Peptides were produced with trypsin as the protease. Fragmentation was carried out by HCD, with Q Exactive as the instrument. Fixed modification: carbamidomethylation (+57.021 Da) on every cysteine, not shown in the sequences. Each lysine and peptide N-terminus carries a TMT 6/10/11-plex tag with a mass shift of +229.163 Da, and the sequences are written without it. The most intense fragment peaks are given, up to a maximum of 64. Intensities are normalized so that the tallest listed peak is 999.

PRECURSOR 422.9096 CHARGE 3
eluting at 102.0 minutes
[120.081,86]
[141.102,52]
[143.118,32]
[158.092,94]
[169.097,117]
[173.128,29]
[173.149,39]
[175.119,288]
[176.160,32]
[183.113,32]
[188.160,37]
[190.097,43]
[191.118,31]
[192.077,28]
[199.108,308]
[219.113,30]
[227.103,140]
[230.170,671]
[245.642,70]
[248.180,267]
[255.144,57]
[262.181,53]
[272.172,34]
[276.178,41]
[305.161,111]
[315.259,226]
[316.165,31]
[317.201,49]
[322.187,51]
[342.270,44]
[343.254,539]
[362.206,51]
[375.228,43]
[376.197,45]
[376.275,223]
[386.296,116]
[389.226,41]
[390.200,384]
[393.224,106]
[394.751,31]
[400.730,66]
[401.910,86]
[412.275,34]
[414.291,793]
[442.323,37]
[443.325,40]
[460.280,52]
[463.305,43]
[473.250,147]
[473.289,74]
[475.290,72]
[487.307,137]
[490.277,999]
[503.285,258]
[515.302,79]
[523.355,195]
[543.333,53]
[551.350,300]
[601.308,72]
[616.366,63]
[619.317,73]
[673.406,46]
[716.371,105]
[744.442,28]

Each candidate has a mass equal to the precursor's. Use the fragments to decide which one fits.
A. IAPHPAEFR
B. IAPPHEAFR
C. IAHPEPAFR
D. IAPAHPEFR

Pick C, IAHPEPAFR. Counting the matched b and y ions gives 5 for A, 5 for B, 12 for C and 4 for D.

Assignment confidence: 99%
Matched peaks: 175.119 -> y1 | 322.187 -> y2 | 393.224 -> y3 | 490.277 -> y4 | 245.642 -> y4 2+ | 619.317 -> y5 | 716.371 -> y6 | 343.254 -> b1 | 414.291 -> b2 | 551.350 -> b3 | 276.178 -> b3 2+ | 389.226 -> b5 2+ | 158.092 -> y1-NH3 | 305.161 -> y2-NH3 | 376.197 -> y3-NH3 | 473.250 -> y4-NH3 | 601.308 -> y5-H2O | 315.259 -> a1 | 386.296 -> a2 | 523.355 -> a3 | 141.102 -> internal-PA-CO | 169.097 -> internal-PA | 191.118 -> internal-AF-CO | 199.108 -> internal-PE-CO | 219.113 -> internal-AF | 227.103 -> internal-PE | 316.165 -> internal-PAF | 120.081 -> immonium F | 230.170 -> intact tag